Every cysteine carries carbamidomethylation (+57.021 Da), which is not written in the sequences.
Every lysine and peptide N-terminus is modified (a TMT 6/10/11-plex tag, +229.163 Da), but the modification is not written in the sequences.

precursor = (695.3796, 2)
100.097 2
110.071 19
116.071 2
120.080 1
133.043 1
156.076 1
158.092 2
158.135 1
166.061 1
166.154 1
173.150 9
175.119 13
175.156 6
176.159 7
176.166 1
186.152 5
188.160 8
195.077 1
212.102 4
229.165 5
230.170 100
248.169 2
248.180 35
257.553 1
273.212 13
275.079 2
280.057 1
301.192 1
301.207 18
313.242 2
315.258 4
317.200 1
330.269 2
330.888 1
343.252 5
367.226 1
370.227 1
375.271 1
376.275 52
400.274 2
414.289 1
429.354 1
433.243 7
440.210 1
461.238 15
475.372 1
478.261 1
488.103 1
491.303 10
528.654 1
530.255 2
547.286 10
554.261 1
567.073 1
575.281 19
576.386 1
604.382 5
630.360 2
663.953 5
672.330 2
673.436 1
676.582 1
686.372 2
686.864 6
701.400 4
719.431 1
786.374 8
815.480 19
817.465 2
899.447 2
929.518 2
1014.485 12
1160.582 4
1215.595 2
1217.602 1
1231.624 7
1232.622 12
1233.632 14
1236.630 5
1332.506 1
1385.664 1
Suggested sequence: ACNPNLDK
Conf.: 0.99
Other contenders: none close
Theoretical neutral mass: 1388.7488 Da; Precursor error: -3.0 ppm; Matched intensity: 58%; Cleavages seen: 7 of 7; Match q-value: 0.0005; Protein match: NADH-cytochrome b5 reductase (SYT10, A0A669DCZ1); Taxon: Oreochromis niloticus; Measured neutral mass: 1388.745 Da; Cleavage: one end was not made by the enzyme; Order not shown by the fragments: none
Peak annotations:
133.04: immonium C(cam)
230.17: whole tag
273.21: a1
301.21: b1
376.28: y1
433.24: a2
440.21: int(PNLD)
461.24: b2
491.30: y2
547.29: a3
575.28: b3
604.38: y3
672.33: b4
686.37: precursor-H2O^2+
686.86: precursor-NH3^2+
701.40: y4-NH3
786.37: b5
815.48: y5
899.45: b6
929.52: y6
1014.49: b7

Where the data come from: Sample species: Oreochromis niloticus niloticus. Sample conditions: fraction: 10. The digesting enzyme was trypsin. Fragmentation by HCD; spectra measured on Q Exactive.